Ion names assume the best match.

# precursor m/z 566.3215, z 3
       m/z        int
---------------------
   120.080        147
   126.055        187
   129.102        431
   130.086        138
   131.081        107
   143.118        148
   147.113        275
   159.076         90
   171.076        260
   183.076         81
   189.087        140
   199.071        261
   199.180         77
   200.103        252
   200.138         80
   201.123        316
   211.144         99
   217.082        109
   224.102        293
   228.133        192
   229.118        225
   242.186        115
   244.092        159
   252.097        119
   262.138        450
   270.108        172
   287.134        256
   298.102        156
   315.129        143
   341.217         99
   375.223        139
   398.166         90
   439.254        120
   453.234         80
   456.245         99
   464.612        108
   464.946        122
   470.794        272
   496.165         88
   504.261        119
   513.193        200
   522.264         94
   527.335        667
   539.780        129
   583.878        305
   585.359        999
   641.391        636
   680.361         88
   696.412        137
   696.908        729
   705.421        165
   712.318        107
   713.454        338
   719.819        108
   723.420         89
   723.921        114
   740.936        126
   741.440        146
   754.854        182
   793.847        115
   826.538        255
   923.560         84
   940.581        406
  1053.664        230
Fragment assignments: 129.102 is y1-H2O; 130.086 is y1-NH3; 131.081 is internal SA-CO; 147.113 is y1; 159.076 is internal SA; 189.087 is a2; 199.071 is b2-H2O; 200.103 is internal AQ; 200.138 is internal LN-CO; 201.123 is internal DI-CO; 211.144 is internal PL; 217.082 is b2; 228.133 is internal LN; 229.118 is internal DI; 242.186 is internal LK; 244.092 is internal QD; 262.138 is y2; 270.108 is b3-H2O; 287.134 is internal SAQ; 315.129 is internal AQD; 341.217 is internal ILN; 375.223 is y3; 398.166 is b4-H2O; 439.254 is internal PLID; 456.245 is internal DILN; 470.794 is y8 2+; 513.193 is b5-H2O; 527.335 is y9 2+; 583.878 is y10 2+; 585.359 is y5; 641.391 is y11 2+; 696.412 is y12-H2O 2+; 696.908 is y12-NH3 2+; 705.421 is y12 2+; 713.454 is y6; 740.936 is y13 2+; 741.440 is y13 2+ isotope; 826.538 is y7; 923.560 is y8-NH3; 940.581 is y8; 1053.664 is y9
Interpretation: ESAQDILNLKPLIDK - very strong, 99%
PTMs: none | Precursor error: +1.2 ppm | Matched intensity: 77% | Bond coverage: 12 of 14

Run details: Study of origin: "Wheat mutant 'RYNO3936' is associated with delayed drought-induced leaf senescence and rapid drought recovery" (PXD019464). Sample source (organism): Triticum aestivum. The sample: material: leaf. The digestion used trypsin. Instrument = Orbitrap Fusion.